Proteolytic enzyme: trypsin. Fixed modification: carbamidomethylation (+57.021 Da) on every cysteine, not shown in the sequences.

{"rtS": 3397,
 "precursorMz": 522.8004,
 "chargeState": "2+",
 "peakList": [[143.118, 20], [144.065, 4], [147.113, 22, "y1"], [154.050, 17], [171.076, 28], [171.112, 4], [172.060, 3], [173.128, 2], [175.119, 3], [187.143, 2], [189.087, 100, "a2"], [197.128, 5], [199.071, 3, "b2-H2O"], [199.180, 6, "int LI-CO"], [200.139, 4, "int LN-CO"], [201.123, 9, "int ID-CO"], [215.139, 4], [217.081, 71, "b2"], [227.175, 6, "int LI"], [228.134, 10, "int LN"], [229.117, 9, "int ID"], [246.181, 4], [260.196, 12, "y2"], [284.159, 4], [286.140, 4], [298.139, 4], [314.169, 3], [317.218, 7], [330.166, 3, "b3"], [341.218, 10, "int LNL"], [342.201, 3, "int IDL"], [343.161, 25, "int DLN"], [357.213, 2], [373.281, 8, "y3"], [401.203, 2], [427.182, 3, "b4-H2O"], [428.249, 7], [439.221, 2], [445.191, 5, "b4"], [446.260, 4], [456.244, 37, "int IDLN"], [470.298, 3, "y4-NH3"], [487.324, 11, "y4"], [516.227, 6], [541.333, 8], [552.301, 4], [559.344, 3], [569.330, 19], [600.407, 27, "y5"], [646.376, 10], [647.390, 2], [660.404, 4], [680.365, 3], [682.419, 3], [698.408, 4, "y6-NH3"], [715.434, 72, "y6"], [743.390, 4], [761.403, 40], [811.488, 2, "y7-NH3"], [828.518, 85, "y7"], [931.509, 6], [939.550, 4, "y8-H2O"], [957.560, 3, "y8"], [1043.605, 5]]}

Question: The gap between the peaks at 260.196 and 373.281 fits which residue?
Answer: Delta = 113.085; match: leucine or isoleucine (L/I) (residue mass 113.084).

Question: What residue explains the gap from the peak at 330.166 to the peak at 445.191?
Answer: The spacing comes out at 115.025. That corresponds to aspartate (D), residue mass 115.027.

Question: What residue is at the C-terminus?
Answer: K = lysine.

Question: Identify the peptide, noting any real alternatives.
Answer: SEIDLNLIK, probability 0.99

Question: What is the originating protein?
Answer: Annexin A8 (ANXA8, P13928), residues 284 to 292; it is shared, with other genes numbering 1.

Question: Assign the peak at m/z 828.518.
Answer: Ion y7 is the peak at m/z 828.518: the last 7 residues (IDLNLIK), charge 1+.